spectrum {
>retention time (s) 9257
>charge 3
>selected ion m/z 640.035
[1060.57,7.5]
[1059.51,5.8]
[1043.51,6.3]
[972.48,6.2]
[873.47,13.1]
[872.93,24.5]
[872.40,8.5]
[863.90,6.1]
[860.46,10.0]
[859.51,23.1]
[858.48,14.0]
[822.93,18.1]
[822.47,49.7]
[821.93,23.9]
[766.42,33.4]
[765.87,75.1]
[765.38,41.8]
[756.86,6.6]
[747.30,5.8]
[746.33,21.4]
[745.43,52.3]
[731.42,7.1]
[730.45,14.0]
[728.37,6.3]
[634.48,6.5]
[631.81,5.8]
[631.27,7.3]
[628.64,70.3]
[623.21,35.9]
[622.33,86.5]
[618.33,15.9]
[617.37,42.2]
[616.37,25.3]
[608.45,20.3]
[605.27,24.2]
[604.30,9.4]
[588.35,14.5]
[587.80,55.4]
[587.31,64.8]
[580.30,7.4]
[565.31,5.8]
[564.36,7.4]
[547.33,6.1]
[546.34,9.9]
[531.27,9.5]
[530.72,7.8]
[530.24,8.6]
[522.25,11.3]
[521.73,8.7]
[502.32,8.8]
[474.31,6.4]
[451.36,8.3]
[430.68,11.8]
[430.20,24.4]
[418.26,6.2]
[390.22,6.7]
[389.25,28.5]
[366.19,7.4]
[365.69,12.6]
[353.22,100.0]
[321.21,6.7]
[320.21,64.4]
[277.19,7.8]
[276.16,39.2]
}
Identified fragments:
y2 276.16
y3 389.25
y4 502.32
y5 616.37
y6 745.43
y7 858.48
y8 972.48
y9 1059.51
y9++ 530.24
b1 418.26
b2 546.34
b3 617.37
b4 730.45
b5 859.51
b7 1060.57
b7++ 531.27
b8++ 587.31
b11++ 765.87
b12++ 822.47
b13++ 872.93
y6-NH3 728.37
b7-NH3 1043.51
y7++ or b5++ 430.20
b3 13C 618.33
b4 13C 731.42
y6 13C 746.33
b5 13C 860.46
Putative peptide: (tmtpro)-IQALESNLENLLTR
Certainty: almost certain, 99%
Lower-ranked matches: none
Mods: a TMTpro tag on the N-terminus
Molecular formula: C77[13C]7H145N21[15N]2O27
Theoretical neutral mass: 1917.0856 Da
Measured neutral mass: 1917.083 Da
Stretches of unproven order: none

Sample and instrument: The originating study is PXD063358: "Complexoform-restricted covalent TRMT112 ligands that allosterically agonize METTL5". The sample was taken from Homo sapiens. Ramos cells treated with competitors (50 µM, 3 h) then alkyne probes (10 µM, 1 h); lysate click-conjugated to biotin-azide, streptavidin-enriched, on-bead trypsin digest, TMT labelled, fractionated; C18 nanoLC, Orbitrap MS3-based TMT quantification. Recorded for this sample: strain: Ramos; material: cells; extract: streptavidin enrichment of probe-labelled proteins (protein-directed ABPP); method: TMT multiplex, MS3, Orbitrap; multiplexed conditions: DMSO or competitors FWG-1A, FWG-1B, FWG-2A, FWG-2B (50 µM, 3 h) followed by alkyne probes FWG-3A, FWG-3B, FWG-4A, FWG-4B (10 µM, 1 h); fraction: 07. Proteolytic enzyme: trypsin. Fragment ions were generated by CID. Fragments were measured at unit resolution, so match them within 0.5 m/z.